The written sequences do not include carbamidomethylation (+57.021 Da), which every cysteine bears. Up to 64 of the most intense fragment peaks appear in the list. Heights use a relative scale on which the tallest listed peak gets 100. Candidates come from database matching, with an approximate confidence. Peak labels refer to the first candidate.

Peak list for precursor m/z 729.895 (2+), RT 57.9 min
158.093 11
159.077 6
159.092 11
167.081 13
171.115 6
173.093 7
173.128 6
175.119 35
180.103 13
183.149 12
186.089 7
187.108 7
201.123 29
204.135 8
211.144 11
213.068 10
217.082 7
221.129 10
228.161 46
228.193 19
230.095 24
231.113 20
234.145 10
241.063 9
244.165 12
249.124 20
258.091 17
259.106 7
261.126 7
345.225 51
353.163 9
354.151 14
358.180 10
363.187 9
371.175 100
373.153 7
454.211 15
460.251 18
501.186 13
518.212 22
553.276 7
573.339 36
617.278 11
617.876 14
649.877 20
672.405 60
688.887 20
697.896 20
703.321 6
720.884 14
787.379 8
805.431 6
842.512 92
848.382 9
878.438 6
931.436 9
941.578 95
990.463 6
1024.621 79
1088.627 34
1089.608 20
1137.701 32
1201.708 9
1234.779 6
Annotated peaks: {"175.119": "y1", "345.225": "y3", "460.251": "y4", "573.339": "y5", "672.405": "y6", "842.512": "y7", "941.578": "y8", "1088.627": "y9", "1201.708": "y10", "649.877": "y11++", "258.091": "b2", "371.175": "b3", "518.212": "b4", "617.278": "b5", "787.379": "b6", "158.093": "y1-NH3", "1024.621": "y9-CH4SO", "1137.701": "y10-CH4SO", "617.876": "y11-CH4SO++", "353.163": "b3-H2O", "454.211": "b4-CH4SO", "230.095": "a2", "697.896": "p-CH4SO++", "720.884": "p-H2O++", "171.115": "internal AV", "183.149": "internal PL-CO", "211.144": "internal PL", "261.126": "internal LM(ox)", "358.180": "internal PLM(ox)"}
Peptide: CPLM(ox)VK(ac)VLDAVR
Certainty: 90%
Mods: oxidation on M4 and acetylation on K6
Formula: C63H111N17O18S2
Calculated mass: 1457.7734 Da
Share of listed intensity explained: 68%
Bonds covered: 10 of 11
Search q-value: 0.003

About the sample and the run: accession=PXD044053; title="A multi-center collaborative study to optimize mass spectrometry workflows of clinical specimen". Sample species: Homo sapiens. Enzymatic digestion was performed using trypsin. Fragmented by HCD.